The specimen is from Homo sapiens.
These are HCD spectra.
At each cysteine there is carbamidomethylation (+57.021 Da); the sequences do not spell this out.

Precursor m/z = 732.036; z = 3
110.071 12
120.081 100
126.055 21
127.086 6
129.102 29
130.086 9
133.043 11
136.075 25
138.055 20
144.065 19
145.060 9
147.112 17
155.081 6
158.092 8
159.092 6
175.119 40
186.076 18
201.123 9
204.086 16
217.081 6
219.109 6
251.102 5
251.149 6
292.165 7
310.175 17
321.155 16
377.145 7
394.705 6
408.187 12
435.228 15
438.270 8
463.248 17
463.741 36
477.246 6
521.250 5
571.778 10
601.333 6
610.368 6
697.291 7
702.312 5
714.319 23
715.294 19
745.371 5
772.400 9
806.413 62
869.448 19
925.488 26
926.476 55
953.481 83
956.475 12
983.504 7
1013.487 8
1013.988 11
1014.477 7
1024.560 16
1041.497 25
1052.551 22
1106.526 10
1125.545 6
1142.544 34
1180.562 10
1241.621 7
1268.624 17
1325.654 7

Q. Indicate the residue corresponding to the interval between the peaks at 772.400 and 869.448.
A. They sit 97.048 apart, and that matches proline (P) (residue mass 97.053).

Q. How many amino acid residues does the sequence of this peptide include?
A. The peptide has 20 residues.

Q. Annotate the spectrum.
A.
| m/z | ion |
|---|---|
| 120.081 | immonium F |
| 953.481 | b9 |
| 806.413 | b8 |
| 926.476 | y8 |
| 463.741 | y8²⁺ |
| 1142.544 | y10 |
| 129.102 | y1-H2O |
| 925.488 | a9 |
| 136.075 | immonium Y |
| 1041.497 | y9 |
| 1052.551 | b10 |
| 869.448 | y7 |
| 147.112 | y1 |
| 1268.624 | b12 |
| 310.175 | y2 |
| 1024.560 | a10 |
| 435.228 | y7²⁺ |
| 571.778 | y10²⁺ |
| 145.060 | int(GS) |
| 130.086 | y1-NH3 |
| 772.400 | y6 |
| 201.123 | int(VT) |
| 438.270 | y3 |
| 1241.621 | y11 |
| 292.165 | y2-H2O |
| 1325.654 | b13 |
| 217.081 | int(TD) |
| 394.705 | b8-H2O²⁺ |
| 477.246 | b9²⁺ |
| 127.086 | int(GP-CO) |
| 601.333 | y4 |
| 155.081 | int(GP) |
| 521.250 | y9²⁺ |

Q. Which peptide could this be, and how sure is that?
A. FRLTGSSGFVTDGPGNYKYK
Match confidence: very high, 99%

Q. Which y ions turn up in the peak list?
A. y1, y2, y3, y4, y6, y7, y8, y9, y10 and y11.

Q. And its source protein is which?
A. Attractin (ATRN, O75882), residues 136 to 155.